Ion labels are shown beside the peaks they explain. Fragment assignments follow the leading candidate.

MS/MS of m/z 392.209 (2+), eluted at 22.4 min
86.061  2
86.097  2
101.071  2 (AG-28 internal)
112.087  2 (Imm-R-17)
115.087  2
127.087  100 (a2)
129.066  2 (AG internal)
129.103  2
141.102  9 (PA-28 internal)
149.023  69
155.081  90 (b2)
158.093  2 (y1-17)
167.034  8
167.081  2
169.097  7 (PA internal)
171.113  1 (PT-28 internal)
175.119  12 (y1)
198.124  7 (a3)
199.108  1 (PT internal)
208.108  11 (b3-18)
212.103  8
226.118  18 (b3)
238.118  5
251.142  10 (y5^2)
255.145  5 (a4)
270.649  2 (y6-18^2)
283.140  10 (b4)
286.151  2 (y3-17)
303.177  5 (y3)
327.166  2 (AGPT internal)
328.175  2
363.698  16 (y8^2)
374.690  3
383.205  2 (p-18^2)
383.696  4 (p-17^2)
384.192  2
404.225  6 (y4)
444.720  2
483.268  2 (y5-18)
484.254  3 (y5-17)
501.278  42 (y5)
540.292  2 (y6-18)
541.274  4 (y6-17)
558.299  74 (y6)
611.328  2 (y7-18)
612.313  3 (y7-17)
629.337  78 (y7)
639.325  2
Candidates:
* GPAGPTGAR, near certain
Mods: none; Explained intensity: 83%; Measured neutral mass: 782.403 Da; Cleavage: one end was not made by the enzyme; Order not fixed by the main ion series: G7-A8

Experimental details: Conditions of this sample: material: bone. Protease: trypsin. Recorded on Q Exactive Plus.